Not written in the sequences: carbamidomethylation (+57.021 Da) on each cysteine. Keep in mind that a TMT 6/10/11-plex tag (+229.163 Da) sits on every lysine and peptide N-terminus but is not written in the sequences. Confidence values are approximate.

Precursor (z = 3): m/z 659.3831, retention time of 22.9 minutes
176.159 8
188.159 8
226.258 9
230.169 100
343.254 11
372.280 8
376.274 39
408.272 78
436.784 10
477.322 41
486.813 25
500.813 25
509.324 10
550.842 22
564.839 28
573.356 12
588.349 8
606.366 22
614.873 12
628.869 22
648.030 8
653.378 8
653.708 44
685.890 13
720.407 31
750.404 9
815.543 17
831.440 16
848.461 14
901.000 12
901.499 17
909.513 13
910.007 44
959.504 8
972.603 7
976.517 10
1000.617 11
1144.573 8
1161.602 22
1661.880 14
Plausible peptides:
1) LKDGQQQNETK (confident)
Modified residues: only the fixed ones
Mass error: -1.6 ppm
Share of listed intensity explained: 72%
Organism: Homo sapiens
Residues the ladder does not order: K2-D3
Ion assignments: 230.17 is tag ion; 408.27 is b3(2+); 653.71 is precursor-NH3(3+); 477.32 is y2; 376.27 is y1; 720.41 is y4; 564.84 is b6(2+); 500.81 is b5(2+); 606.37 is y3; 1161.60 is y8; 628.87 is b7(2+); 815.54 is b3; 831.44 is y5-NH3; 848.46 is y5; 685.89 is b8(2+); 1000.62 is b5; 343.25 is b1; 436.78 is b4(2+); 976.52 is y6; 750.40 is b9(2+); 653.38 is precursor-H2O(3+); 588.35 is y3-H2O; 959.50 is y6-NH3; 1144.57 is y8-NH3

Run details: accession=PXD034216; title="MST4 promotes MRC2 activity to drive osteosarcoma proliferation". The sample material stems from Homo sapiens. Digest: trypsin. Measured on Orbitrap Fusion (HCD).